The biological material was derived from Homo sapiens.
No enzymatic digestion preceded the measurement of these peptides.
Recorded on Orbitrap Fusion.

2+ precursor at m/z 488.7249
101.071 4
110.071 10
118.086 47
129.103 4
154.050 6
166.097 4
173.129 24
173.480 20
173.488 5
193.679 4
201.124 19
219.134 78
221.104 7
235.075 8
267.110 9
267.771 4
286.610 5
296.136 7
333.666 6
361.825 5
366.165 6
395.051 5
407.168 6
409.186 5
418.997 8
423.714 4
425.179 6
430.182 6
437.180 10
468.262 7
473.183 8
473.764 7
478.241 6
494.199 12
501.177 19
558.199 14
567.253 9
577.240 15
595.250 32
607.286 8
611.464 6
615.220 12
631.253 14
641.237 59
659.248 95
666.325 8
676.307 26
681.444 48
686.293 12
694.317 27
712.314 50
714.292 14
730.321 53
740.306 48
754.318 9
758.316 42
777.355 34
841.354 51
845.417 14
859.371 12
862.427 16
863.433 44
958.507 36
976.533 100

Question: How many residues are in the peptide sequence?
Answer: It contains 9 residues.

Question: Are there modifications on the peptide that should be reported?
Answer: Yes, specifically oxidation on M2.

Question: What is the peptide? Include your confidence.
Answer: SM[+15.9949]EHGTVTV 0.99

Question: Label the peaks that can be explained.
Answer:
  110.071 immonium H
  118.086 y1
  201.124 y2-H2O
  219.134 y2
  235.075 b2
  296.136 internal HGT
  425.179 internal EHGT
  430.182 b8++
  437.180 b4-CH4SO
  473.183 a4
  494.199 b5-CH4SO
  501.177 b4
  558.199 b5
  595.250 b6-CH4SO
  631.253 a6
  641.237 b6-H2O
  659.248 b6
  694.317 b7-CH4SO
  730.321 a7
  740.306 b7-H2O
  758.316 b7
  841.354 b8-H2O
  859.371 b8

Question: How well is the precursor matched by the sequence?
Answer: The mass error is +2.1 ppm, as the calculated m/z is 488.7238.

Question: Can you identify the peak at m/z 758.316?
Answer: Identity of m/z 758.316: b7 - the first 7 residues (SMEHGTV), charge 1+.